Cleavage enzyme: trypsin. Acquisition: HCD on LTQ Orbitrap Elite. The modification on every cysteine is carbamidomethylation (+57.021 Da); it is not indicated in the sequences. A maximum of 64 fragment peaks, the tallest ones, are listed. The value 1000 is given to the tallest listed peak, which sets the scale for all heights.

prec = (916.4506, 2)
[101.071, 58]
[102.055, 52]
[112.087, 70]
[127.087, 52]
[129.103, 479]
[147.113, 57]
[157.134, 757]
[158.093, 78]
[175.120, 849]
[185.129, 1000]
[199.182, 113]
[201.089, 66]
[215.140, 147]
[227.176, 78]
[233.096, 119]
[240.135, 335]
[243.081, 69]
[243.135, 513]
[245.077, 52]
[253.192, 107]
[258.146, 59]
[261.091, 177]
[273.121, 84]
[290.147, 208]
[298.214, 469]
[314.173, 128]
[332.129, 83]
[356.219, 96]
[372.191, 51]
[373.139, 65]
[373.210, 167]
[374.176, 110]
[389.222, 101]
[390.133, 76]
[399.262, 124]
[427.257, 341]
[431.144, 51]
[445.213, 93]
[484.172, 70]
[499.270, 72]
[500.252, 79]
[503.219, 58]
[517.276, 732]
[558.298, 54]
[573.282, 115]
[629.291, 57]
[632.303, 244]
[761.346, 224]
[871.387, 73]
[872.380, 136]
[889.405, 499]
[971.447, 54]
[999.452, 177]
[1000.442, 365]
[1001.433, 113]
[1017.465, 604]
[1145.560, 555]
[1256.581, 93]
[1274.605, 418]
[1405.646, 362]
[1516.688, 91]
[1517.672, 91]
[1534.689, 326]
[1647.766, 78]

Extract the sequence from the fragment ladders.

With a charge of 2+, the precursor at m/z 916.4506 amounts to 1830.887 Da as a neutral molecule.

y ions, from the C-terminus, starting at water plus a proton (19.018):
y1 175.120: +156.102 = R
y2 290.147: +115.027 = D
y4 517.276: +227.129 = tentatively A + R, or L/I + N, or Q + V, order unknown
y5 632.303: +115.027 = D
y6 761.346: +129.043 = perhaps E
y7 889.405: +128.059 = Q
y8 1017.465: +128.060 = Q
y9 1145.560: +128.095 = K
y10 1274.605: +129.045 = E
y11 1405.646: +131.041 = M
y12 1534.689: +129.043 = E
y13 1647.766: +113.077 = L/I
What is left from the last y ion to MH+: 184.13 = tentatively A + L/I, order unknown

b series, read from the N-terminus, beginning at a proton (1.007):
b2 185.129: +184.122 = tentatively A + L/I, order unknown
b3 298.214: +113.085 = L/I
b4 427.257: +129.043 = E
b5 558.298: +131.041 = M

What the steps support is [gap 184.122]LEMEKQQ[gap 129.043]D[gap 227.129]DR; they leave the rest open. Any L could be I.

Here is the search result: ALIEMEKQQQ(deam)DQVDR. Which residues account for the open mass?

- AL: calculated 184.121, observed 184.122
- Q(deam): calculated 129.043, observed 129.043
- QV: calculated 227.127, observed 227.129
Its calculated mass is 1830.878 Da, and the precursor gives 1830.887.

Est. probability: 0.98
Assigned peaks: b_2 at 185.129 | y_1 at 175.120 | a_2 at 157.134 | y_4 at 517.276 | y_8 at 1017.465 | y_9 at 1145.560 | internal IE at 243.135 | y_7 at 889.405 | b_3 at 298.214 | y_10 at 1274.605 | y_8-NH3 at 1000.442 | y_11 at 1405.646 | b_4 at 427.257 | internal EK-H2O at 240.135 | y_12 at 1534.689 | y_5 at 632.303 | y_6 at 761.346 | y_2 at 290.147 | internal EM at 261.091 | y_8-H2O at 999.452 | internal IE-CO at 215.140 | y_7-NH3 at 872.380 | a_4 at 399.262 | internal EM-CO at 233.096 | y_9^2 at 573.282 | internal LI-CO at 199.182 | internal IEM at 374.176 | internal LIE at 356.219 | y_12-NH3 at 1517.672 | y_12-H2O at 1516.688 | y_2-NH3 at 273.121 | y_4-NH3 at 500.252 | y_1-NH3 at 158.093 | internal LI at 227.176 | y_13 at 1647.766 | internal EME at 390.133 | y_7-H2O at 871.387 | y_4-H2O at 499.270 | imm R-NH3 at 112.087 | internal EM-H2O at 243.081 | internal QQ(deam)D at 373.139 | internal EK at 258.146 | imm Q at 101.071 | internal IEME at 503.219 | y_10-NH3^2 at 629.291 | b_5 at 558.298 | imm E at 102.055 | internal Q(deam)D at 245.077 | y_3-NH3 at 372.191